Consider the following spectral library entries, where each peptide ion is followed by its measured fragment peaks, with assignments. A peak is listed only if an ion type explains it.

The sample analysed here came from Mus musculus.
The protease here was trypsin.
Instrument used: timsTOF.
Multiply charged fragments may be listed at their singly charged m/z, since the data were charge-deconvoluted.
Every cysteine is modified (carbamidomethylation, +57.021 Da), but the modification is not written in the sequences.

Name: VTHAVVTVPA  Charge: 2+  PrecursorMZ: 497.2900
<pre>
70.066, 54 imm(P)
72.082, 24 imm(V)
74.061, 4 imm(T)
110.072, 12 imm(H)
169.133, 3 internal VP-CO
173.128, 2 a2
183.114, 1 b2-H2O
187.108, 100 y2
197.129, 3 internal VP
209.104, 2 internal HA
308.171, 1 internal HAV
338.181, 5 b3
409.219, 13 b4
490.277, 3 b5-H2O
508.288, 14 b5
607.355, 3 b6
690.391, 17 b7-H2O
708.402, 4 b7
789.456, 5 b8-H2O
</pre>
ID confidence: 0.99

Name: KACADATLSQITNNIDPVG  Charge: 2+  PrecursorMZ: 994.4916
<pre>
169.133, 40 internal PV-CO
185.092, 7 internal DP-CO
197.128, 49 internal PV
200.139, 7 b2
213.087, 12 internal DP
216.098, 9 internal SQ
228.134, 7 internal NI
229.093, 5 internal NN
272.160, 100 y3
312.155, 18 internal DPV
330.141, 6 internal TNN
387.188, 28 y4
431.205, 5 b4
443.224, 6 internal ITNN
546.233, 12 b5
617.270, 15 b6
718.314, 9 b7
744.862, 6 b14^2+
801.406, 7 b15^2+
813.397, 7 b8-H2O
831.401, 27 b8
918.431, 10 b9
1028.484, 7 b10-H2O
1046.490, 21 b10
1159.576, 31 b11
1260.627, 11 b12
1471.687, 10 b14-NH3
1488.707, 6 b14
1601.799, 17 b15
1699.794, 7 b16-NH3
1716.823, 38 b16
</pre>
ID confidence: 0.99